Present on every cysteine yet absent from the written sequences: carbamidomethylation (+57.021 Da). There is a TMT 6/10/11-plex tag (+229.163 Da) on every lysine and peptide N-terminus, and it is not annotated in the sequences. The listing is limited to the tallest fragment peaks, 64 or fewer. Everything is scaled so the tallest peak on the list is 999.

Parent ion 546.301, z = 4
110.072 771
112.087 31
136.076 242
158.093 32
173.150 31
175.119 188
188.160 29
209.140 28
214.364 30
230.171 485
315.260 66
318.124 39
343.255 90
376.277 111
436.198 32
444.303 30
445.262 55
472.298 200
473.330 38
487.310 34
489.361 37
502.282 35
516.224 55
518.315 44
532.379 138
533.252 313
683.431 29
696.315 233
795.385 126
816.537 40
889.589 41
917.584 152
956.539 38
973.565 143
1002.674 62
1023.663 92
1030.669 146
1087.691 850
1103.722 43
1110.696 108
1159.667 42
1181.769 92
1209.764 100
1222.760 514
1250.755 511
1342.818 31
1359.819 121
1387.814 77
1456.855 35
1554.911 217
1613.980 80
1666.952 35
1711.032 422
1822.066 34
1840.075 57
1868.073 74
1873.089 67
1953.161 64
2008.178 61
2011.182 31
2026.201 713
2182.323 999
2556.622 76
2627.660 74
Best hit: TKQTLGYHVYPTCR
Probability: 0.99
Mods: only the fixed ones
Formula: C92[13C]8H158N24[15N]2O26S
Explained intensity: 52%
Backbone bonds with an ion: 10 of 13
From protein: Nardilysin (NRDC, O43847)
Protein's organism: Homo sapiens
Neutral mass: 2181.175 Da
Residues the ladder does not order: T1-Q3, T12-C13
Assignments:
175.119: y1
436.198: y3
533.252: y4
696.315: y5
795.385: y6
816.537: b3
917.584: b4
1030.669: b5
1087.691: b6
1250.755: b7
1387.814: b8
158.093: y1-NH3
318.124: y2-NH3
516.224: y4-NH3
889.589: a4
1002.674: a5
1222.760: a7
1359.819: a8
110.072: immonium H
112.087: immonium R-NH3
136.076: immonium Y
230.171: whole tag

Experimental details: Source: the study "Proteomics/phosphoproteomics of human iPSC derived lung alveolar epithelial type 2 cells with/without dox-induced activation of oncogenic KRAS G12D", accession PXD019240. Taxon: Homo sapiens. The sample: strain: iPSC line with NKX2-1 GFP and SFTPC tdTomato reporters; material: iPSC-derived alveolar epithelial type 2 cells; genotype: doxycycline-inducible KRAS G12D in AAVS1; extract: whole proteome; tmt mix: doxycycline vs vehicle. Proteolysis was carried out with trypsin. Instrument of acquisition: Q Exactive HF-X. Fragments with a clear isotope pattern were recalculated as singly charged ions.